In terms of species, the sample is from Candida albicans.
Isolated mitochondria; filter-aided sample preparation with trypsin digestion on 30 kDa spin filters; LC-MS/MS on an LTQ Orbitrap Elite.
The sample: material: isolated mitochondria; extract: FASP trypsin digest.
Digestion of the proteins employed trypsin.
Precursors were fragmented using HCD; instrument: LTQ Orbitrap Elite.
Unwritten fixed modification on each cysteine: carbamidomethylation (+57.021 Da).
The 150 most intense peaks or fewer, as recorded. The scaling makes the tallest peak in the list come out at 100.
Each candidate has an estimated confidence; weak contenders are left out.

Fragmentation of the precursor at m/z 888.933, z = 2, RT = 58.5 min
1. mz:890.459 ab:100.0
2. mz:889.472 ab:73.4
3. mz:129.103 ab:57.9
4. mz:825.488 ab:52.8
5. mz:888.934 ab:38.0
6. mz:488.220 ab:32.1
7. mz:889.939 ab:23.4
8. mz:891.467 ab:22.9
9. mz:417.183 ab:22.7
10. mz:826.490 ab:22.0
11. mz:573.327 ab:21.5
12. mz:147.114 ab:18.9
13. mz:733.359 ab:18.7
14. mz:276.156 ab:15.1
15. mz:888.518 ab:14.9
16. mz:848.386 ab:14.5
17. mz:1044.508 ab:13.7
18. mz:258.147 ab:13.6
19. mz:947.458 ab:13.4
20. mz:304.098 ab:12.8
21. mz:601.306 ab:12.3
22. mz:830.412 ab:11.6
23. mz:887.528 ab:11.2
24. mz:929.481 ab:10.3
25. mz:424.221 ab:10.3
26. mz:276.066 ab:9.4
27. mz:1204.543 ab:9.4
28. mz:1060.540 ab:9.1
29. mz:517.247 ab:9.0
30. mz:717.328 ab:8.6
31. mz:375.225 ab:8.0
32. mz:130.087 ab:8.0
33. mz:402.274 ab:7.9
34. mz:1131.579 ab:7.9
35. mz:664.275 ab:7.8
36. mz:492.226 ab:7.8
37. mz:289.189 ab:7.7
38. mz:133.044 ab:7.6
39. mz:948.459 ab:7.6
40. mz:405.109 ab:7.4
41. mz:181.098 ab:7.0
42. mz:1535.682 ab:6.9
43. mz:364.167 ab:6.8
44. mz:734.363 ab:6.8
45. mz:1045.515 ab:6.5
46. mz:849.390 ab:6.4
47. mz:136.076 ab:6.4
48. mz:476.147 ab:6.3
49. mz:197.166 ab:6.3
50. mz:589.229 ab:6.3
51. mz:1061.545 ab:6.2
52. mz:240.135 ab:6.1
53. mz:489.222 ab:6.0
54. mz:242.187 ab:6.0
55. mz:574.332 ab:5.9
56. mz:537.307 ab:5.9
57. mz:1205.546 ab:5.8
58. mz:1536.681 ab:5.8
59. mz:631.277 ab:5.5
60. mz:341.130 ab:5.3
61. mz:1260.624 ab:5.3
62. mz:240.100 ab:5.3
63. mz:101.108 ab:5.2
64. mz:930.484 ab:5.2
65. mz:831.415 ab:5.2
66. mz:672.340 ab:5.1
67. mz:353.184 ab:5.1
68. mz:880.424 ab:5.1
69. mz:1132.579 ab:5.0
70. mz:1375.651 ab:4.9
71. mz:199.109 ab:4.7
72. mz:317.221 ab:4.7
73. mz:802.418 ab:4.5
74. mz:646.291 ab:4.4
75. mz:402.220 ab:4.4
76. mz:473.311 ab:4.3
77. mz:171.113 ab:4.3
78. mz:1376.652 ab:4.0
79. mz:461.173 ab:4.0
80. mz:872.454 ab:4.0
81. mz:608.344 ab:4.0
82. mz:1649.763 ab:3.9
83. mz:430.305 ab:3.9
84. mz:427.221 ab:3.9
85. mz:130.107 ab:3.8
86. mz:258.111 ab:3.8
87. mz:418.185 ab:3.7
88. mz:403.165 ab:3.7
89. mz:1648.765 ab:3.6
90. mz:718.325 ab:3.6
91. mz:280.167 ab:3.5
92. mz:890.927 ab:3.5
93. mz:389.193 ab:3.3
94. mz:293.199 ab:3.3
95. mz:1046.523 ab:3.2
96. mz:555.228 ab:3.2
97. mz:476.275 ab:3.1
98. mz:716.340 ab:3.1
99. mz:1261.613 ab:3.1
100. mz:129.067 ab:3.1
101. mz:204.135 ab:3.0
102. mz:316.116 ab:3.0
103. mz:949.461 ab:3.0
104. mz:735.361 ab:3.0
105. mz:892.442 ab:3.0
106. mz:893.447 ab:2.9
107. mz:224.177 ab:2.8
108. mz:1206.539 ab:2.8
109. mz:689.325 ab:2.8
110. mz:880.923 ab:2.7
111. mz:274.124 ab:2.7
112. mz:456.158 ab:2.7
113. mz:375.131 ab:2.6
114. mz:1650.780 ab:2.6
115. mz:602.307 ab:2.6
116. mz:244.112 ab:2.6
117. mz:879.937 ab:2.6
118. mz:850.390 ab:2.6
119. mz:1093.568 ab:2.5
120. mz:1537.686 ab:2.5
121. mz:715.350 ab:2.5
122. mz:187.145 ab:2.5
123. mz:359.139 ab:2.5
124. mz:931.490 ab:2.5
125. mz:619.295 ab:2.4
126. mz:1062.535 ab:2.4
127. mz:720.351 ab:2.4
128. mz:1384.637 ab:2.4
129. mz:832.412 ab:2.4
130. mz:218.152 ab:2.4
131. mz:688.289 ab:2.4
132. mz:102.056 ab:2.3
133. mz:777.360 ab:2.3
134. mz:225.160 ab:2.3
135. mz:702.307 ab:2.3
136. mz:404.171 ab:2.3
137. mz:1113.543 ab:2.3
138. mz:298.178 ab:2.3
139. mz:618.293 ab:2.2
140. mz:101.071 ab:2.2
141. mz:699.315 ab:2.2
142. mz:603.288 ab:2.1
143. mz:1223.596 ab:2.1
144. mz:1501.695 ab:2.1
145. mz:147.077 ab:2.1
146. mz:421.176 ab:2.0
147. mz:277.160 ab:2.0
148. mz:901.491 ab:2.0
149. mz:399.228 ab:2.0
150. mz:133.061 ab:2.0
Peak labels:
mz,ion
147.114,y1
276.156,y2
375.225,y3
476.275,y4
573.327,y5
733.359,y6
848.386,y7
947.458,y8
1060.540,y9
1131.579,y10
1260.624,y11
1375.651,y12
1535.682,y13
1648.765,y14
242.187,b2
402.220,b3
517.247,b4
646.291,b5
717.328,b6
830.412,b7
929.481,b8
1044.508,b9
1204.543,b10
129.103,y1-H2O
130.087,y1-NH3
258.147,y2-H2O
715.350,y6-H2O
224.177,b2-H2O
225.160,b2-NH3
699.315,b6-H2O
1384.637,b12-H2O
101.108,a1
618.293,a5
802.418,a7
901.491,a8
879.937,prec-H2O(2+)
880.424,prec-NH3(2+)
888.934,prec(2+)
280.167,int(PTV-H2O)
298.178,int(PTV)
316.116,int(DEA)
341.130,int(CPT-H2O)
359.139,int(CPT)
399.228,int(ALVD)
405.109,int(CDE)
427.221,int(PTVE)
476.147,int(CDEA)
488.220,int(LVDC)
102.056,imm. E
133.044,imm. C(cam)
130.107,y1-H2O+i
277.160,y2+i
489.222,int(LVDC)+i
574.332,y5+i
718.325,b6+i
734.363,y6+i
735.361,y6+2i
831.415,b7+i
832.412,b7+2i
849.390,y7+i
850.390,y7+2i
880.923,prec-NH3(2+)+i
930.484,b8+i
931.490,b8+2i
948.459,y8+i
949.461,y8+2i
1045.515,b9+i
1046.523,b9+2i
1061.545,y9+i
1132.579,y10+i
1205.546,b10+i
1206.539,b10+2i
1376.652,y12+i
1536.681,y13+i
1537.686,y13+2i
1649.763,y14+i
1650.780,y14+2i
Candidate: KLCDEALVDCPTVEK
Estimated probability: 99%
Could also be: none
Modifications: only the fixed ones; Elemental formula: C74H125N19O27S2; Calculated monoisotopic mass: 1775.8434 Da; Bond coverage: 14 of 14; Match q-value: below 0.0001; Protein: Acetyl-coenzyme A synthetase 2 (ACS2, Q8NJN3); Position in protein: 216-230